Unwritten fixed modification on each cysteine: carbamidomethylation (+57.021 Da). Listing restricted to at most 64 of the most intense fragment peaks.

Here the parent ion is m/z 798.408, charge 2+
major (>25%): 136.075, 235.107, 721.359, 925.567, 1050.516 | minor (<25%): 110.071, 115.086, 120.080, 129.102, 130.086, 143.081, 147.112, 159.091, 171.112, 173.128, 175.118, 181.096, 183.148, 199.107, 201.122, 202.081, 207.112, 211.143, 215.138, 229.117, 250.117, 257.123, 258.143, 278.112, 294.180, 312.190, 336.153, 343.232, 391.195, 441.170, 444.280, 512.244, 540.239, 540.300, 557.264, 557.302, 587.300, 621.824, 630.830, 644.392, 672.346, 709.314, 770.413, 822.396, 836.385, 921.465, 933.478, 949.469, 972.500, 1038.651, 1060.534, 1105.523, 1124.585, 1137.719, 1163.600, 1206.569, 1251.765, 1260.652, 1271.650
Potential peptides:
1) YATPLTLDPNTAYR (0.99)
Modified residues: none | Elemental formula: C72H110N18O23 | Share of listed intensity explained: 60% | Backbone bonds with an ion: 9 of 13 | Protein: FinTRIM family, member 83 (ftr83, A0A671U860) | Position in protein: 420-433 | Taxon: Sparus aurata | Measured neutral mass: 1594.801 Da | Order taken from the database: Y1-A2, N10-Y13
Peak annotations: 175.12 [y1] | 721.36 [y6] | 836.39 [y7] | 949.47 [y8] | 1050.52 [y9] | 1163.60 [y10] | 1260.65 [y11] | 630.83 [y11(2+)] | 235.11 [b2] | 336.15 [b3] | 972.50 [b9] | 621.82 [y11-H2O(2+)] | 672.35 [y12-H2O(2+)] | 207.11 [a2] | 171.11 [int. TP-CO] | 181.10 [int. TP-H2O] | 183.15 [int. PL-CO] | 199.11 [int. TP] | 201.12 [int. LD-CO] | 211.14 [int. PL] | 215.14 [int. LT] | 229.12 [int. LD] | 294.18 [int. TPL-H2O] | 312.19 [int. TPL] | 540.30 [int. PLTLD] | 136.08 [imm(Y)]
Probable second peptide in the scan: NYLTGDYGGVPDVAR/2 at m/z 798.88, with 278.11 [b2] | 391.20 [b3] | 557.30 [y5] | 770.41 [y8] | 933.48 [y9] | 1105.52 [y11] | 1206.57 [y12]

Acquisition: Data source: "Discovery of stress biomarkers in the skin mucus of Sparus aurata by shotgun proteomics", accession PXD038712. Sample from Sparus aurata. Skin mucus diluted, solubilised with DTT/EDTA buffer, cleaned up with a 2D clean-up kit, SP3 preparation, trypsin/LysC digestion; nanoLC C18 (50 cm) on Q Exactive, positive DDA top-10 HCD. Sample conditions: material: skin mucus; treatment: hypoxia. The protein sample was treated with trypsin for digestion. Which instrument? Q Exactive.